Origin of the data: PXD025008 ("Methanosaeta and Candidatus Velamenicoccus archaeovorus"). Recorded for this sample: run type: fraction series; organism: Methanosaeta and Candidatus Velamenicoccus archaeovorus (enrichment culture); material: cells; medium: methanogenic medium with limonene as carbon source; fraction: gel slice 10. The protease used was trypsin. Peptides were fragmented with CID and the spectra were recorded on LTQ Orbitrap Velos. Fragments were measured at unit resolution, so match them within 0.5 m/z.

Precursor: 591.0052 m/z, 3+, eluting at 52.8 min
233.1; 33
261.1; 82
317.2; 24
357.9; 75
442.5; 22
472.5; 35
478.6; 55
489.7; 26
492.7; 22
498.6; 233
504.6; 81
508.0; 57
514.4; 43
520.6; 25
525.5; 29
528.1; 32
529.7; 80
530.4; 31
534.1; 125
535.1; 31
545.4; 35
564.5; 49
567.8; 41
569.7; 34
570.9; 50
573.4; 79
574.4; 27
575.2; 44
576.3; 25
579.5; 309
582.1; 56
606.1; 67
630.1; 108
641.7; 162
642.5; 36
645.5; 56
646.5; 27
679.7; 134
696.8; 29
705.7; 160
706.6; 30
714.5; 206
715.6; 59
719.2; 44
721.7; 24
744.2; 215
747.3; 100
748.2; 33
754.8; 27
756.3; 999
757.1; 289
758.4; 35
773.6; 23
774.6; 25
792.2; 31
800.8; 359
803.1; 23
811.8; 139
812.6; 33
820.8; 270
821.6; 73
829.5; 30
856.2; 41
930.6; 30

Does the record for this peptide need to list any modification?
No, nothing to report.

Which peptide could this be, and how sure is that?
METQATLILIKPDGLK, probability 99%

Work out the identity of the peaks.
a2 at 233.1, b2 at 261.1, y3 at 317.2, y14+++ at 504.6, y12++ at 641.7, y13++ at 705.7, y14++ or b14++ at 756.3, y15-H2O++ or y15-NH3++ at 811.8, y15++ at 820.8

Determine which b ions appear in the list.
b2.

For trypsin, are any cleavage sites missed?
No, none.